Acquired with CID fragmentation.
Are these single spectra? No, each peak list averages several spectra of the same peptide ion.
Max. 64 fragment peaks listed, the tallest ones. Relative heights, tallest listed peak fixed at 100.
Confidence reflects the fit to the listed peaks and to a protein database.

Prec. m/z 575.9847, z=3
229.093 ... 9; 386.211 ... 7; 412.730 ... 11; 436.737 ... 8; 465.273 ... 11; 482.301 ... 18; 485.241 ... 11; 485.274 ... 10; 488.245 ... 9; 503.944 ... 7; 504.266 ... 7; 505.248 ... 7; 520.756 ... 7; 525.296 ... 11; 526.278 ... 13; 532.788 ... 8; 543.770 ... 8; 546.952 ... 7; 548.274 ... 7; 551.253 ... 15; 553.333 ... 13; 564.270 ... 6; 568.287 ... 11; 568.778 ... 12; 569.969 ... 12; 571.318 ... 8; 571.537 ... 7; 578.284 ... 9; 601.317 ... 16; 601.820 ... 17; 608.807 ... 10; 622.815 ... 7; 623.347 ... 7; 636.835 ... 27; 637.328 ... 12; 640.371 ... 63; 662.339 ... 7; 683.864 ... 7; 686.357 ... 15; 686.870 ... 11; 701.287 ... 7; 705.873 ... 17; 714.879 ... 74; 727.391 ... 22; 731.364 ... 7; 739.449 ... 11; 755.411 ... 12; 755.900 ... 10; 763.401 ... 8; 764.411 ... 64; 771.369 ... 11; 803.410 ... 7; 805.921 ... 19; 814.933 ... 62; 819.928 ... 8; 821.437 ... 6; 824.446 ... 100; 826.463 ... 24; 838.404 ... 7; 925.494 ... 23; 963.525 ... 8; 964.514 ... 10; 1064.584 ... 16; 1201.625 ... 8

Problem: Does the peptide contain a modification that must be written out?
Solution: Negative.

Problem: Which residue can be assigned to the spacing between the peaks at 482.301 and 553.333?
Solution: Here the gap is 71.032, a match for alanine (A) with its residue mass of 71.037.

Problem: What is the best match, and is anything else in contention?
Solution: PTVGVAHTHSVSAPPLR (99%)

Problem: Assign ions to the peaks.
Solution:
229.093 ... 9 ?; 386.211 ... 7 ?; 412.730 ... 11 ?; 436.737 ... 8 ?; 465.273 ... 11 y4-NH3; 482.301 ... 18 y4; 485.241 ... 11 b10-H2O++; 485.274 ... 10 ?; 488.245 ... 9 ?; 503.944 ... 7 ?; 504.266 ... 7 ?; 505.248 ... 7 ?; 520.756 ... 7 ?; 525.296 ... 11 b6; 526.278 ... 13 ?; 532.788 ... 8 y10++; 543.770 ... 8 ?; 546.952 ... 7 ?; 548.274 ... 7 ?; 551.253 ... 15 ?; 553.333 ... 13 y5; 564.270 ... 6 ?; 568.287 ... 11 ?; 568.778 ... 12 ?; 569.969 ... 12 prec-H2O+++; 571.318 ... 8 ?; 571.537 ... 7 ?; 578.284 ... 9 b12-H2O++; 601.317 ... 16 y11++; 601.820 ... 17 y11++ isotope; 608.807 ... 10 ?; 622.815 ... 7 b13++; 623.347 ... 7 y6-NH3; 636.835 ... 27 y12++; 637.328 ... 12 y12++ isotope; 640.371 ... 63 y6; 662.339 ... 7 ?; 683.864 ... 7 ?; 686.357 ... 15 ?; 686.870 ... 11 ?; 701.287 ... 7 ?; 705.873 ... 17 y14-H2O++; 714.879 ... 74 y14++; 727.391 ... 22 ?; 731.364 ... 7 ?; 739.449 ... 11 ?; 755.411 ... 12 y15-H2O++; 755.900 ... 10 y15-NH3++; 763.401 ... 8 b8; 764.411 ... 64 y15++; 771.369 ... 11 ?; 803.410 ... 7 ?; 805.921 ... 19 y16-H2O++; 814.933 ... 62 y16++; 819.928 ... 8 ?; 821.437 ... 6 ?; 824.446 ... 100 ?; 826.463 ... 24 y8; 838.404 ... 7 ?; 925.494 ... 23 ?; 963.525 ... 8 y9; 964.514 ... 10 ?; 1064.584 ... 16 y10; 1201.625 ... 8 y11

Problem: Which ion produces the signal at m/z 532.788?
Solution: The annotation at m/z 532.788 is y10++, which stands for the last 10 residues (THSVSAPPLR), charge 2+.

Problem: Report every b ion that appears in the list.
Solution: b6, b8 and b13.